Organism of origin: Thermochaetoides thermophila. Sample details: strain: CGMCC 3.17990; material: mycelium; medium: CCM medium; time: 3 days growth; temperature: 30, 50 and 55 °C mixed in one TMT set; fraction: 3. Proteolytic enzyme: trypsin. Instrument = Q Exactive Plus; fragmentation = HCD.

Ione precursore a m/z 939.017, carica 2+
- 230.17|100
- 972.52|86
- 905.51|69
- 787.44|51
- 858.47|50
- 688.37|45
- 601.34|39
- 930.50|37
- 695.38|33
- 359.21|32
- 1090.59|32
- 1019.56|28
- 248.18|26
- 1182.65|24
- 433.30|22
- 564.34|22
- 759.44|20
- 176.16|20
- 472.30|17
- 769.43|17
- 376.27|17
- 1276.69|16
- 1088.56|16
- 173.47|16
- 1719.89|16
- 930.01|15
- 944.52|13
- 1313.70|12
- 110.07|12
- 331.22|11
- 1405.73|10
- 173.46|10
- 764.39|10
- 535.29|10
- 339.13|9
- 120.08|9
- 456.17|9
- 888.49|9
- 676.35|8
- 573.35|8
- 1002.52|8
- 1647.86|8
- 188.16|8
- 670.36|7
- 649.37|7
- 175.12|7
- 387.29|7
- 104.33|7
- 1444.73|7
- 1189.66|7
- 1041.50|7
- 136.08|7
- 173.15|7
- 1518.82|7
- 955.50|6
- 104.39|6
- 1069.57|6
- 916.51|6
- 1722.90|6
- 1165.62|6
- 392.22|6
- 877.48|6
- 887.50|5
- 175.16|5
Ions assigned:
whole tag: 230.17
a1: 331.22
b1: 359.21
y1: 376.27
b2: 472.30
y2: 564.34
a3: 573.35
b3: 601.34
b4-18: 670.36
b4: 688.37
y3: 695.38
a5: 759.44
b5-18: 769.43
b5: 787.44
b6: 858.47
y5-17: 888.49
y5: 905.51
precursor-18(2+): 930.01
precursor-17(2+): 930.50
a7: 944.52
b7: 972.52
y6-17: 1002.52
y6: 1019.56
b8: 1069.57
y7: 1090.59
b9-17: 1165.62
b9: 1182.65
y8: 1189.66
y9: 1276.69
b10: 1313.70
y10: 1405.73
y11: 1518.82
Possible identities:
1. (tmt)-ELESVANPIMM(cam)K(tmt): 0.90
Molecular formula: C76[13C]8H143N17[15N]2O24S2; Theoretical neutral mass: 1876.0204 Da; Share of listed intensity explained: 73%; Bonds covered: 11 of 11; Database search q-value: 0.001; Protein: Heat shock protein 70-like protein (CTHT_0007430, G0RYP6); Position in protein: 597-608; Precursor neutral mass: 1876.019 Da